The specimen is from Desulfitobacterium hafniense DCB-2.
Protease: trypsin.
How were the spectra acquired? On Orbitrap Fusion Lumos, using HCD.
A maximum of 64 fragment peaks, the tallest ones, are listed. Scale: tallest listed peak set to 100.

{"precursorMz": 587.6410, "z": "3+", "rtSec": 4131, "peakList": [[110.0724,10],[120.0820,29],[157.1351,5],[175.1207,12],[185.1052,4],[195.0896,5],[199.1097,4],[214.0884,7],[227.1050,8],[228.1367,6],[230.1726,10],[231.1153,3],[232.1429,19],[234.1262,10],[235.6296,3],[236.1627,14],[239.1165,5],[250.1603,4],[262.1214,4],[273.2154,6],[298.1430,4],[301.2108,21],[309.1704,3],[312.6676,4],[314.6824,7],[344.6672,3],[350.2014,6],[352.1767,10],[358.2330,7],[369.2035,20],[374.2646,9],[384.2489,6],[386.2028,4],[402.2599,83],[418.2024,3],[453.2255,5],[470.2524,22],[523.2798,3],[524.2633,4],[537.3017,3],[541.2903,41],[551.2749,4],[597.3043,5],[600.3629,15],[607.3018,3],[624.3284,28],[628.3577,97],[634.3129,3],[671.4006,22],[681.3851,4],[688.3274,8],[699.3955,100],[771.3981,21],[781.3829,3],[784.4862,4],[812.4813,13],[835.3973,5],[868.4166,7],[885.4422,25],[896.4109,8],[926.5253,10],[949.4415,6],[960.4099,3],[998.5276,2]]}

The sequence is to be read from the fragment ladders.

The precursor's neutral mass is 1759.901 Da, given m/z 587.6410 and charge 3+.

y-ion series, C-terminus onward, starting at 19.018 (water plus a proton):
y1 175.1207: +156.1029 = R
y2 232.1429: +57.0222 = G
y3 369.2035: +137.0606 = H
y4 470.2524: +101.0489 = T
y5 541.2903: +71.0379 = A
y6 688.3274: +147.0371 = M(+15.99)
y7 835.3973: +147.0699 = F
y8 949.4415: +114.0442 = N
From: last y ion; to: whole peptide (MH+); difference: 811.47 = an unassigned stretch

The b ladder begins at 1.007 (a proton) and is read from the N-terminus:
b1 301.2108: +300.2035 = A with the terminal +229.16
b2 402.2599: +101.0491 = T
b4 628.3577: +226.0978 = perhaps E + P (order unknown)
b5 699.3955: +71.0378 = A
b6 812.4813: +113.0858 = L/I
b7 926.5253: +114.0440 = N

What the steps support is [TMT6plex]-AT<226.0978>ALNFM[Oxidation]ATHGR; they leave the rest open. Any L could be I.

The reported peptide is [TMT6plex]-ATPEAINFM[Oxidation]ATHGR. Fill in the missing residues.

The gap of 226.0978 is PE, calculated 226.095.
Its calculated mass is 1759.888 Da, and the precursor gives 1759.901.

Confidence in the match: very high
Fragment annotation:
699.3955 b5
628.3577 b4
402.2599 b2
541.2903 y5
120.0820 immonium F
624.3284 y6-CH4SO
885.4422 y8-CH4SO
470.2524 y4
671.4006 a5
771.3981 y7-CH4SO
301.2108 b1
369.2035 y3
232.1429 y2
600.3629 a4
812.4813 b6
175.1207 y1
230.1726 cleaved tag
926.5253 b7
110.0724 immonium H
352.1767 y3-NH3
234.1262 internal NF-CO
374.2646 a2
688.3274 y6
227.1050 internal PE
228.1367 internal IN
273.2154 a1
384.2489 b2-H2O
949.4415 y8
453.2255 y4-NH3
195.0896 internal HG
239.1165 internal TH
835.3973 y7
681.3851 b5-H2O
298.1430 internal PEA
185.1052 y3^2
312.6676 y6-CH4SO^2
784.4862 a6
524.2633 y5-NH3
386.2028 y7-CH4SO^2
199.1097 internal TP
262.1214 internal NF
418.2024 y7^2
523.2798 y5-H2O
344.6672 y6^2
235.6296 y4^2
998.5276 y9-CH4SO